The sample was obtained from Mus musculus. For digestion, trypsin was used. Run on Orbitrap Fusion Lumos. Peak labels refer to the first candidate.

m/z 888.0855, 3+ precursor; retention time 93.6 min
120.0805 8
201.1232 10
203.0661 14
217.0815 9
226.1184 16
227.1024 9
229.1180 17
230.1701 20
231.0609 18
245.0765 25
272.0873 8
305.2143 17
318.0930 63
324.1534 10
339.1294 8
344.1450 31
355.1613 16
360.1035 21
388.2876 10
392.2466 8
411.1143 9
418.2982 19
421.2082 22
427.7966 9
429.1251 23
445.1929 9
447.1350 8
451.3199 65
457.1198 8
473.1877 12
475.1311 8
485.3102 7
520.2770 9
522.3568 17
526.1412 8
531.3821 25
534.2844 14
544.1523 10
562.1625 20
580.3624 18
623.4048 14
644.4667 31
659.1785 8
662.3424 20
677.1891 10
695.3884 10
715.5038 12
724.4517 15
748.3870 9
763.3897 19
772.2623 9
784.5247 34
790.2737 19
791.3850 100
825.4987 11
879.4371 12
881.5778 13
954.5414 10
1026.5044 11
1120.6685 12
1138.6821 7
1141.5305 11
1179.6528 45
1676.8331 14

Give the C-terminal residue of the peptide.
K, that is, lysine.

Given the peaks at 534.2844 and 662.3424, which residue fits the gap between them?
The interval measures 128.0580 and matches glutamine (Q), residue mass 128.0586.

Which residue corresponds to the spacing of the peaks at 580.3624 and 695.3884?
Observed difference: 115.0260. Matching residue: aspartate (D). Residue mass: 115.0269.

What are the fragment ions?
y1+ +K[TMTpro] (451.3199), y2+ +E (580.3624), y3+ +D (695.3884), b2+ +[TMTpro]-ND (534.2844), b3+ +Q (662.3424), b4+ +E (791.3850), y5-H3PO4+ (879.4371), y6-H3PO4+ (1026.5044), y7-H3PO4+ (1141.5305), y12-H3PO4+ (1676.8331), a4+ (763.3897), internal EPP (324.1534), internal QEP (355.1613), internal DDE (360.1035), internal EPPP (421.2082), internal PPPEV (520.2770), immonium F (120.0805), cleaved tag (305.2143)

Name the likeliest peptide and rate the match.
1. [TMTpro]-NDQEPPPEVLDFS[Phospho]DDEK[TMTpro] | 99%